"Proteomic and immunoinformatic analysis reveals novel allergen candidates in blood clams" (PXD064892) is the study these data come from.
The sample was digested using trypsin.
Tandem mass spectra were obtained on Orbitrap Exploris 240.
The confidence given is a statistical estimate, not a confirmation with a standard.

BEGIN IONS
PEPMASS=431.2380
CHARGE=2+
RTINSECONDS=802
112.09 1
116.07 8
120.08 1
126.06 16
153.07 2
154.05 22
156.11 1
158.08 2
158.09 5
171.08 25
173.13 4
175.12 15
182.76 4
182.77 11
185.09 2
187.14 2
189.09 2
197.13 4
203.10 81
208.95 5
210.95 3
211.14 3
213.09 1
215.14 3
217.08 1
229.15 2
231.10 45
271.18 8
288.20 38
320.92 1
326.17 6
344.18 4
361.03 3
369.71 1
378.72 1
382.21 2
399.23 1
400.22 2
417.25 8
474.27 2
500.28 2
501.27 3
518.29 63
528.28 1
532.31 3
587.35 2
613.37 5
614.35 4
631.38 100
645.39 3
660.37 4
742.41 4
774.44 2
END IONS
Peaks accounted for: 112.09 R-NH3 immonium, 158.09 y1-NH3, 175.12 y1, 187.14 int(IT-CO), 197.13 int(IT-H2O), 203.10 a2, 213.09 b2-H2O, 215.14 int(IT), 231.10 b2, 271.18 y2-NH3, 288.20 y2, 326.17 b3-H2O, 344.18 b3, 399.23 y3-H2O, 400.22 y3-NH3, 417.25 y3, 500.28 y4-H2O, 501.27 y4-NH3, 518.29 y4, 613.37 y5-H2O, 614.35 y5-NH3, 631.38 y5, 742.41 y6-H2O
Proposed sequence: TEITELR - likely; else SE[Methyl]ITELR - long shot
Measured neutral mass: 860.461 Da